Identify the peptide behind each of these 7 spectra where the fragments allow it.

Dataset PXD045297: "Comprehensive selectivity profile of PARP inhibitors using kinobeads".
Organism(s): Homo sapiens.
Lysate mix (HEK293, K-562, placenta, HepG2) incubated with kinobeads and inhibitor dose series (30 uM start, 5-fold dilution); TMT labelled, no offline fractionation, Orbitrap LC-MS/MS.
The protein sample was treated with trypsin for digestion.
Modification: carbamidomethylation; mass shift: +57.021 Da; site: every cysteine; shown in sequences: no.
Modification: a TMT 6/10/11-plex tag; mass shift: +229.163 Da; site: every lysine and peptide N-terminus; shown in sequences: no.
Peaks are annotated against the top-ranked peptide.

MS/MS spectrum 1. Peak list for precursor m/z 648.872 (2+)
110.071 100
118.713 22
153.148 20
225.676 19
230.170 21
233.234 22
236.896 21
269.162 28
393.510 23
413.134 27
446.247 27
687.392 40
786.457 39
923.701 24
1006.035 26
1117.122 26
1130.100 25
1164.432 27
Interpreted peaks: 269.162 is y(2) +HL, 446.247 is b(2) +SE, 687.392 is b(4) +IQ, 786.457 is b(5) +V, 110.071 is imm(H), 230.170 is tag ion
Hits: {"SEIQVLEHL": 0.99}
Backbone bonds with an ion: 4 of 8 | Cleavage: one end was not made by the enzyme

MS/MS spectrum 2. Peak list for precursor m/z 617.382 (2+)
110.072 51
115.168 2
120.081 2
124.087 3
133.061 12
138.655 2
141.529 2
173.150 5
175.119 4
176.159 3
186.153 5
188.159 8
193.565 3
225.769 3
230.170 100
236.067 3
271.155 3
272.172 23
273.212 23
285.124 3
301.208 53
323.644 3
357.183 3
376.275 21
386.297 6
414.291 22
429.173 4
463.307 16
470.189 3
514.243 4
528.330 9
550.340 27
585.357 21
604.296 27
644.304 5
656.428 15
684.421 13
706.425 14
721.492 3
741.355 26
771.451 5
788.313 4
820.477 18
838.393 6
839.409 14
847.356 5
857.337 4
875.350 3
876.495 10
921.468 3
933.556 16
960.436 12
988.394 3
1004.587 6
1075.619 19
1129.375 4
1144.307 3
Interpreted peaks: 376.275 is y(1) +K, 463.307 is y(2) +S, 550.340 is y(3) +S, 706.425 is y(5) +GV, 820.477 is y(6) +N, 933.556 is y(7) +I, 301.208 is b(1) +A, 414.291 is b(2) +I, 528.330 is b(3) +N, 585.357 is b(4) +G, 684.421 is b(5) +V, 771.451 is b(6) +S, 273.212 is a(1), 386.297 is a(2), 656.428 is a(5), 230.170 is tag ion
Hits: {"AINGVSSK": 0.99}
Backbone bonds with an ion: 7 of 7 | From protein: Ephrin type-B receptor 1 (EPHB1, P54762) | Taxon: Homo sapiens | Cleavage: one end was not made by the enzyme

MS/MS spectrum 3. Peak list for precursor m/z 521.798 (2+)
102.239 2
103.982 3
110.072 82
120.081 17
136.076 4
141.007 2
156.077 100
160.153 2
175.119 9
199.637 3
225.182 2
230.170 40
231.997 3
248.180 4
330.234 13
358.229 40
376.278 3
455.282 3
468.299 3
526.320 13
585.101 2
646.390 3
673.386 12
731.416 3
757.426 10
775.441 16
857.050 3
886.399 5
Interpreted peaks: 156.077 is y(1) +H, 358.229 is b(1) +Q, 455.282 is b(2) +P, 526.320 is b(3) +A, 673.386 is b(4) +F, 330.234 is a(1), 110.072 is imm(H), 120.081 is imm(F), 230.170 is tag ion
Hits: {"QPAFTIH": 0.95}
Backbone bonds with an ion: 5 of 6 | From protein: Cyclin-A2 (CCNA2, P20248) | Taxon: Homo sapiens | Cleavage: one end was not made by the enzyme

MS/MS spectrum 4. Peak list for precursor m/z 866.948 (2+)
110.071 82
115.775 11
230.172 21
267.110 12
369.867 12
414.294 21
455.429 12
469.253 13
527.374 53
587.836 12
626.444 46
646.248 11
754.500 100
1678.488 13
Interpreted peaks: 414.294 is b(2) +AL, 527.374 is b(3) +L, 626.444 is b(4) +V, 754.500 is b(5) +Q, 267.110 is HE internal, 110.071 is imm(H), 230.172 is tag ion
Hits: {"ALLVQHESSNQMF": 0.85}
Backbone bonds with an ion: 4 of 12 | From protein: Serine/threonine-protein kinase Nek3 (NEK3, P51956) | Taxon: Homo sapiens | Cleavage: one end was not made by the enzyme

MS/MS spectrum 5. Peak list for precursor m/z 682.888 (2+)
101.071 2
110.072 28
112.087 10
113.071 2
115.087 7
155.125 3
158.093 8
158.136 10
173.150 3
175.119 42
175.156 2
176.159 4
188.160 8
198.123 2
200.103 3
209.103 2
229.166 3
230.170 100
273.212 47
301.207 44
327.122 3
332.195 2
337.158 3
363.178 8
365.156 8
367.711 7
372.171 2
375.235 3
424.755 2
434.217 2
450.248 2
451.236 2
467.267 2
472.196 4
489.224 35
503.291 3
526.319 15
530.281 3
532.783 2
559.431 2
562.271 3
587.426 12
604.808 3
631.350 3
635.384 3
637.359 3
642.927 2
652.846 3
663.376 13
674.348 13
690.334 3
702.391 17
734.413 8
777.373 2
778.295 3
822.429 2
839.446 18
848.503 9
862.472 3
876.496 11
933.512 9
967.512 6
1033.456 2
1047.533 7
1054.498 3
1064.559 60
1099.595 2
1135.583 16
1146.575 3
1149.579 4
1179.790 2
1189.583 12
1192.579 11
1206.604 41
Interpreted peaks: 175.119 is y(1) +R, 375.235 is y(3) +SI, 503.291 is y(4) +Q, 631.350 is y(5) +Q, 702.391 is y(6) +A, 839.446 is y(7) +H, 967.512 is y(8) +Q, 1064.559 is y(9) +P, 532.783 is y(9) 2+, 301.207 is b(1) +A, 526.319 is b(3) +PQ, 663.376 is b(4) +H, 734.413 is b(5) +A, 367.711 is b(5) 2+, 862.472 is b(6) +Q, 158.093 is y(1)-NH3, 1047.533 is y(9)-NH3, 530.281 is b(8)-H2O 2+, 273.212 is a(1), 635.384 is a(4), 200.103 is AQ internal, 209.103 is HA internal, 363.178 is PQH internal, 434.217 is PQHA internal, 562.271 is PQHAQ internal, 690.334 is PQHAQQ internal, 101.071 is imm(Q), 110.072 is imm(H), 112.087 is imm(R-NH3), 230.170 is tag ion
Hits: {"APQHAQQSIR": 0.90}
Backbone bonds with an ion: 8 of 9 | From protein: Cyclin-A2 (CCNA2, P20248) | Taxon: Homo sapiens

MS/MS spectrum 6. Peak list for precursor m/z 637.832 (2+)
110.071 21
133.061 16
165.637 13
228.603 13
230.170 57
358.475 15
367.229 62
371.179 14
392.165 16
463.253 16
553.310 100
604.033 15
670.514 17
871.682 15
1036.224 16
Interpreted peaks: 133.061 is y(1) +N, 367.229 is b(1) +H, 553.310 is b(2) +W, 392.165 is PFM(+15.99) internal, 110.071 is imm(H), 230.170 is tag ion
Hits: {"HWPFM(+15.99)VVN": 0.50}

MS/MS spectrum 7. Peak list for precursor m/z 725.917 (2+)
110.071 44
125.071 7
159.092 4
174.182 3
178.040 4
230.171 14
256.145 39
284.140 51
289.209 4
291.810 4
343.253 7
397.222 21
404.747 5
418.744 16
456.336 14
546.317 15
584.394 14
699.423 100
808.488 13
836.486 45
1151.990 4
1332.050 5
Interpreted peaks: 343.253 is b(1) +L, 456.336 is b(2) +L, 584.394 is b(3) +Q, 699.423 is b(4) +D, 836.486 is b(5) +H, 418.744 is b(5) 2+, 808.488 is a(5), 256.145 is PW-CO internal, 284.140 is PW internal, 397.222 is PWL internal, 110.071 is imm(H), 159.092 is imm(W), 230.171 is tag ion
Hits: {"LLQDHPWLLS": 0.98}
Backbone bonds with an ion: 5 of 9 | From protein: ATP-citrate synthase (ACLY, P53396) | Taxon: Homo sapiens | Cleavage: one end was not made by the enzyme